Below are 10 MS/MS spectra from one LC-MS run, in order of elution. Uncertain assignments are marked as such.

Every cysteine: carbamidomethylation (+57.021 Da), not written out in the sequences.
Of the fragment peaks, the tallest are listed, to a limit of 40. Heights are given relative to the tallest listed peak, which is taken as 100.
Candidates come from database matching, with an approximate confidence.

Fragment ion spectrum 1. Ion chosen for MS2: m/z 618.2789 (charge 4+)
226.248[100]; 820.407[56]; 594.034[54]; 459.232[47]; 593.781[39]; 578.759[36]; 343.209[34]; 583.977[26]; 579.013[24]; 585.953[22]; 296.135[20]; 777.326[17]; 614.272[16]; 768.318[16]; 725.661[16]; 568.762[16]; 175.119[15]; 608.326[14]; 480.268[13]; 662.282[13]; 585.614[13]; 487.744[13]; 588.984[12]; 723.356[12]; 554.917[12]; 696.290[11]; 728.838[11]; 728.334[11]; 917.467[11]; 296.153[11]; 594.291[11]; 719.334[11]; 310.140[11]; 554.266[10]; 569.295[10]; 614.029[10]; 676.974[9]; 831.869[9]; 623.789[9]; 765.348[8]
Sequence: TGHFTRPSAAS[Phospho]ESSGPPDQHPAR
Probability: 30%
Close rivals: TGHFTRPS[Phospho]AASESSGPPDQHPAR (20%); TGHFTRPSAASES[Phospho]SGPPDQHPAR (15%); TGHFT[Phospho]RPSAASESSGPPDQHPAR (15%); other (20%)
Positional isomers that this scan does not fully resolve.
Labelled peaks under the best match: 175.12 y1, 296.14 b3, 296.15 y5-NH3(2+), 310.14 internal PPD, 343.21 y3, 459.23 y8(2+), 480.27 y4, 487.74 y9(2+), 578.76 y21(4+), 579.01 y21(4+) isotope, 593.78 parent-H3PO4(4+), 594.03 parent-H3PO4(4+) isotope, 608.33 y5, 696.29 b13-H2O(2+), 723.36 y6, 725.66 y20(3+), 728.33 b15-H3PO4(2+), 728.84 b15-H3PO4(2+) isotope, 768.32 b15-H2O(2+), 777.33 b15(2+), 820.41 y7, 917.47 y8

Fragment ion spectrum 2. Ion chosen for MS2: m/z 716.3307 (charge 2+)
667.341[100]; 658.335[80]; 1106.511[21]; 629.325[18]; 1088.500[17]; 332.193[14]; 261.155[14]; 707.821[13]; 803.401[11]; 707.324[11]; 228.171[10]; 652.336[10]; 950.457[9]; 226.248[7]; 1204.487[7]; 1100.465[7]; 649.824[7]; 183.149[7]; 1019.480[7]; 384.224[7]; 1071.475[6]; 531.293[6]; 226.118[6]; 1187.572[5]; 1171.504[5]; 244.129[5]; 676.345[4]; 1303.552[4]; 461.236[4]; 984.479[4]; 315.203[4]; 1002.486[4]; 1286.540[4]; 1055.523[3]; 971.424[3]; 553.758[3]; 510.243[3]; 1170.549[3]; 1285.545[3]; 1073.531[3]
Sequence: KVSS[Phospho]FSSPAEANK
Probability: 98%
Close rivals: none found
Matched intensity: 64% | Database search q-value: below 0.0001
Labelled peaks: 228.17 b2, 244.13 y2-NH3, 261.16 y2, 315.20 b3, 332.19 y3, 384.22 b4-H3PO4, 461.24 y4, 510.24 y10-H3PO4(2+), 531.29 b5-H3PO4, 553.76 y11-H3PO4(2+), 629.33 y6, 667.34 parent-H3PO4(2+), 707.32 parent-H2O(2+), 707.82 parent-NH3(2+), 950.46 y9, 971.42 b9, 1002.49 b10-H3PO4, 1019.48 y10-H3PO4, 1073.53 b11-H3PO4, 1100.47 b10, 1106.51 y11-H3PO4, 1171.50 b11, 1187.57 b12-H3PO4, 1204.49 y11, 1285.55 b12, 1286.54 y12-NH3, 1303.55 y12

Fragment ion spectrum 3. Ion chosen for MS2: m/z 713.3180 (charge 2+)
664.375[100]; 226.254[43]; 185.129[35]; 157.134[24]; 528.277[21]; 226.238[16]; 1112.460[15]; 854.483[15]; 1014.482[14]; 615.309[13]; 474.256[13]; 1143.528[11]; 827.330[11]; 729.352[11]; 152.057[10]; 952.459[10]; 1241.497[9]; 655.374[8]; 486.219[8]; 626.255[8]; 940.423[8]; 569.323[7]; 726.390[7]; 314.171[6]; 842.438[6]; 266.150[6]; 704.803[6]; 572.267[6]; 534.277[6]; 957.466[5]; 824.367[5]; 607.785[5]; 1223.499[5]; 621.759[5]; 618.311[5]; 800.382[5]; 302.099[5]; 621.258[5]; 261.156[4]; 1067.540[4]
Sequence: LAEGDLNSPS[Phospho]TNK
Probability: 50%
Close rivals: LAEGDLNSPST[Phospho]NK (45%)
Positional isomers that this scan does not fully resolve.
Labelled peaks under the best match: 157.13 a2, 185.13 b2, 261.16 y2, 302.10 internal EGD, 314.17 b3, 486.22 b5, 528.28 y5-H3PO4, 572.27 y11-H3PO4(2+), 607.79 y12-H3PO4(2+), 615.31 y6-H3PO4, 621.26 y11(2+), 621.76 y11(2+) isotope, 626.26 y5, 704.80 parent-NH3(2+), 729.35 y7-H3PO4, 800.38 b8, 827.33 y7, 842.44 y8-H3PO4, 940.42 y8, 957.47 y9-H3PO4, 1014.48 y10-H3PO4, 1112.46 y10, 1143.53 y11-H3PO4, 1223.50 y11-H2O, 1241.50 y11

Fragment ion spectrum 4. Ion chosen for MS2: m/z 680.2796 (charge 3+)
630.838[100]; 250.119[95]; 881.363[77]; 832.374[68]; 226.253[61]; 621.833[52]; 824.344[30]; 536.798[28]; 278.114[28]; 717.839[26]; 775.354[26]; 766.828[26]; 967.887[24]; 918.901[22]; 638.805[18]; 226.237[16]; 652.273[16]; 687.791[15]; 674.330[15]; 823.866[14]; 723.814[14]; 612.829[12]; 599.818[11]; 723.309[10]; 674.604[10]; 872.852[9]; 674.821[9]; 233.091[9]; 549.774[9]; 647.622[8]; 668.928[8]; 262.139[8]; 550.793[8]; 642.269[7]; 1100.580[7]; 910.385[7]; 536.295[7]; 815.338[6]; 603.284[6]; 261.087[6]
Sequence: NYNDSAAFQAERDSS[Phospho]AGR
Probability: 50%
Close rivals: NYNDSAAFQAERDS[Phospho]SAGR (40%)
Positional isomers that this scan does not fully resolve.
Labelled peaks under the best match: 250.12 a2, 261.09 b2-NH3, 278.11 b2, 603.28 y11-H3PO4(2+), 638.81 y12-H3PO4(2+), 642.27 y17(3+), 647.62 parent-H3PO4(3+), 652.27 y11(2+), 674.33 y13-H3PO4(2+), 674.60 parent-NH3(3+), 687.79 y12(2+), 717.84 y14-H3PO4(2+), 723.31 y13(2+), 723.81 y13(2+) isotope, 766.83 y14(2+), 775.35 y15-H3PO4(2+), 815.34 y15-H2O(2+), 824.34 y15(2+), 832.37 y16-H3PO4(2+), 872.85 y16-NH3(2+), 881.36 y16(2+)

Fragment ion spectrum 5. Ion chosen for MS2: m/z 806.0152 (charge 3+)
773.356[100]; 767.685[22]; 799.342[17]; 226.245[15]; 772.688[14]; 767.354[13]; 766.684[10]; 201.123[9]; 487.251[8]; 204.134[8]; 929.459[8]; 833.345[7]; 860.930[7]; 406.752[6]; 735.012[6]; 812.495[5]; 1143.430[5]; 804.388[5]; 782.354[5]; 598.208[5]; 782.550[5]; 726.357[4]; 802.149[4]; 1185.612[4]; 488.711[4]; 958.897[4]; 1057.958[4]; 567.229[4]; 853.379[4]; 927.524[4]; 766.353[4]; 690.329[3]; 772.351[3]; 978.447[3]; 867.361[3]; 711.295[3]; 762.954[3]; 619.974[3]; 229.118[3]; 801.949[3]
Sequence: DSEEHLS[Phospho]SHEEEDERPLIGK
Probability: 55%
Close rivals: DSEEHLSS[Phospho]HEEEDERPLIGK (35%)
Positional isomers that this scan does not fully resolve.
Labelled peaks under the best match: 204.13 y2, 406.75 y7(2+), 567.23 b10-H3PO4(2+), 598.21 b5, 711.30 b6, 726.36 y12(2+), 773.36 parent-H3PO4(3+), 804.39 y14-H3PO4(2+), 812.50 y7, 853.38 y14(2+), 860.93 y15-H3PO4(2+), 927.52 y8, 929.46 y16-H3PO4(2+), 978.45 y16(2+), 1057.96 b18-H3PO4(2+), 1185.61 y10

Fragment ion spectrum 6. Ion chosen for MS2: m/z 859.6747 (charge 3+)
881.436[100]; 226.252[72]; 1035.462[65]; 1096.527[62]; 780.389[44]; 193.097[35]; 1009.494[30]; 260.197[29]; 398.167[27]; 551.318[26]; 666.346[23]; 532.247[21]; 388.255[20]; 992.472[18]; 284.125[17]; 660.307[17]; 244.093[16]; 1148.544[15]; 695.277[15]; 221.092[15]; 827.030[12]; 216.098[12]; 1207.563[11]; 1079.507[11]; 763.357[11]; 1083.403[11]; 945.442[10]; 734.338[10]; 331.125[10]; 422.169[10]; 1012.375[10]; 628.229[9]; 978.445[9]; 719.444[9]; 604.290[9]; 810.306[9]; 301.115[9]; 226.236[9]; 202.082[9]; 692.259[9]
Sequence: GYNSGS[Phospho]FDDSAGDQSQTNDYQLK
Probability: 75%
Close rivals: GYNSGSFDDS[Phospho]AGDQSQTNDYQLK (15%); GYNS[Phospho]GSFDDSAGDQSQTNDYQLK (10%)
Positional isomers that this scan does not fully resolve.
Protein: Uncharacterized protein (At3g13910, A0A1I9LQ26) | Position in protein: 19-41 | Organism: Arabidopsis thaliana
Labelled peaks under the best match: 193.10 a2, 202.08 internal NS, 216.10 internal QS, 221.09 b2, 244.09 internal DQ, 260.20 y2, 301.12 internal GDQ, 331.13 internal DQS, 388.26 y3, 422.17 b4, 551.32 y4, 666.35 y5, 695.28 b7-H3PO4, 734.34 y13(2+), 763.36 y6-NH3, 780.39 y6, 810.31 b8-H3PO4, 881.44 y7, 992.47 y8-NH3, 1009.49 y8, 1079.51 y9-NH3, 1083.40 b11-H3PO4, 1096.53 y9, 1207.56 y10-NH3

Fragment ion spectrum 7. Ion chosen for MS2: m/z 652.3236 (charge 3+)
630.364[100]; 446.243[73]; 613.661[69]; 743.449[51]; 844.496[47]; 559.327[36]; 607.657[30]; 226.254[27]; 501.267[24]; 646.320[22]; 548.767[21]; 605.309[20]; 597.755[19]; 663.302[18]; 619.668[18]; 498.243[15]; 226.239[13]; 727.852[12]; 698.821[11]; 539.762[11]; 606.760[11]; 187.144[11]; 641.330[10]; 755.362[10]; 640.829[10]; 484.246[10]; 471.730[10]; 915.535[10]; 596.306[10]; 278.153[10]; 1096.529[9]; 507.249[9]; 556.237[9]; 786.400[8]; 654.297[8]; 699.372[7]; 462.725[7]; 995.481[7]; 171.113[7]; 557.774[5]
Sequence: KKEDPTSS[Phospho]SATLALPAMK
Probability: 60%
Close rivals: KKEDPTSSS[Phospho]ATLALPAMK (25%); KKEDPTS[Phospho]SSATLALPAMK (15%)
Positional isomers that this scan does not fully resolve.
Labelled peaks under the best match: 278.15 y2, 446.24 y4, 471.73 b9-H3PO4(2+), 501.27 b4, 507.25 b10-H3PO4(2+), 556.24 b10(2+), 557.77 b11-H3PO4(2+), 559.33 y5, 597.76 b11-H2O(2+), 606.76 b11(2+), 619.67 parent-H3PO4(3+), 630.36 y6, 646.32 parent-H2O(3+), 654.30 b12-H2O(2+), 663.30 b12(2+), 698.82 b13(2+), 699.37 b6, 727.85 y14(2+), 743.45 y7, 755.36 b14(2+), 786.40 b7, 844.50 y8, 915.54 y9

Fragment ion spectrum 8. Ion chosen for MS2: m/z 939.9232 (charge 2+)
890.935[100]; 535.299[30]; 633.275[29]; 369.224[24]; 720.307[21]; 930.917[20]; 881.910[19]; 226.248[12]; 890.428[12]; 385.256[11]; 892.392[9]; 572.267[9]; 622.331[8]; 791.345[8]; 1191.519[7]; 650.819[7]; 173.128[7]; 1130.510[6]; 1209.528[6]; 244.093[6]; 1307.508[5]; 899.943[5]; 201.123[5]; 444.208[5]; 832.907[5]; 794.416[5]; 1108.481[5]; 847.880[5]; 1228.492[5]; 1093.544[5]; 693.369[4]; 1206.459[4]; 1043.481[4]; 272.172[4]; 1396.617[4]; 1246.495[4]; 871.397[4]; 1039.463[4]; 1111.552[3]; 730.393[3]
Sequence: SPVQS[Phospho]PSRDDMVDLPR
Probability: 65%
Close rivals: S[Phospho]PVQSPSRDDMVDLPR (25%)
Positional isomers that this scan does not fully resolve.
Labelled peaks under the best match: 272.17 y2, 385.26 y3, 650.82 y11(2+), 730.39 y6, 847.88 y14(2+), 890.94 parent-H3PO4(2+), 930.92 parent-H2O(2+), 1396.62 b13-H3PO4

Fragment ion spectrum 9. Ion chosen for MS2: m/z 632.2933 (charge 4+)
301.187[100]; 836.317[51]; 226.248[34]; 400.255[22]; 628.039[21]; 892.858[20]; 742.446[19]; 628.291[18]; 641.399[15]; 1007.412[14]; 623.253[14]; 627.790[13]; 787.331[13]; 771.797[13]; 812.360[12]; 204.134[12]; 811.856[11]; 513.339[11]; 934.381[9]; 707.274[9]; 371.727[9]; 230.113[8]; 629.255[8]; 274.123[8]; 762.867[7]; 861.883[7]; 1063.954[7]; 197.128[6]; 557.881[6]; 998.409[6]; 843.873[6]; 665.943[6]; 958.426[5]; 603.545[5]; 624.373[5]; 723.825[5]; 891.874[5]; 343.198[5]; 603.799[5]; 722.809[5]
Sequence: VSEKDS[Phospho]EKGEEDEELTQLVPGK
Probability: 50%
Close rivals: VS[Phospho]EKDSEKGEEDEELTQLVPGK (40%)
Positional isomers that this scan does not fully resolve.
Protein: GDP-fucose transporter 1 (GFT1, Q84L08) | Position in protein: 315-336 | Organism: Arabidopsis thaliana
Labelled peaks under the best match: 197.13 internal VP, 204.13 y2, 230.11 internal TQ, 301.19 y3, 343.20 internal LTQ, 371.73 y7(2+), 400.26 y4, 513.34 y5, 557.88 b14(3+), 624.37 y6-NH3, 627.79 parent-H2O(4+), 628.04 parent-NH3(4+), 628.29 b6-H3PO4, 629.26 b16(3+), 641.40 y6, 707.27 b12(2+), 722.81 b13-H3PO4(2+), 742.45 y7, 771.80 b13(2+), 787.33 b14-H3PO4(2+), 836.32 b14(2+), 843.87 b15-H3PO4(2+), 892.86 b15(2+), 934.38 b16-H2O(2+), 958.43 b17-H3PO4(2+), 998.41 b17-H2O(2+), 1007.41 b17(2+), 1063.95 b18(2+)

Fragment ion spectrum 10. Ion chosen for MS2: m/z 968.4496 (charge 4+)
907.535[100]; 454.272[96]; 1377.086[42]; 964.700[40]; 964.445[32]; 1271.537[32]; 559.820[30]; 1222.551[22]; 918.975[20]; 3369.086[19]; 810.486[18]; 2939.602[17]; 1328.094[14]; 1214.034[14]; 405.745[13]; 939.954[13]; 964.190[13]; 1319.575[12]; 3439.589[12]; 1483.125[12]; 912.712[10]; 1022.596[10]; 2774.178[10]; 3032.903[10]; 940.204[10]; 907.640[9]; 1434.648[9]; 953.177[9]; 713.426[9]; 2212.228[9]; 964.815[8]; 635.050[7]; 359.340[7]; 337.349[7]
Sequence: SINFHLYNS[Phospho]PSPESEIHYSGSDPNPNPPPSLLQR
Probability: 40%
Close rivals: SINFHLYNSPS[Phospho]PESEIHYSGSDPNPNPPPSLLQR (15%); other (45%)
Positional isomers that this scan does not fully resolve.
Labelled peaks under the best match: 405.75 y7(2+), 454.27 y8(2+), 559.82 y10(2+), 713.43 y6, 810.49 y7, 907.54 y8, 964.19 parent-NH3(4+), 964.45 parent-NH3(4+) isotope, 964.70 parent-NH3(4+) 2nd isotope, 1214.03 b21(2+), 1222.55 b22-H3PO4(2+), 1271.54 b22(2+), 1328.09 b24-H3PO4(2+), 1377.09 b24(2+)

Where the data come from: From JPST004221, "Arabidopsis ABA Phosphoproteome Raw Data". Taxon: Arabidopsis thaliana. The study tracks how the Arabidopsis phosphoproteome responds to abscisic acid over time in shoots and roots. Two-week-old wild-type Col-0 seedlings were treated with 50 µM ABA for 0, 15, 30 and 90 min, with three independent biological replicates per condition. The sample: strain: Col-0; genotype: wild type; material: root; treatment: abscisic acid (ABA); dose: 50 µM; time: 0 min; extract: phosphopeptide enrichment (HAMMOC). Cleavage enzyme: trypsin. Mass spectrometer: Q Exactive. Fragmentation method: HCD.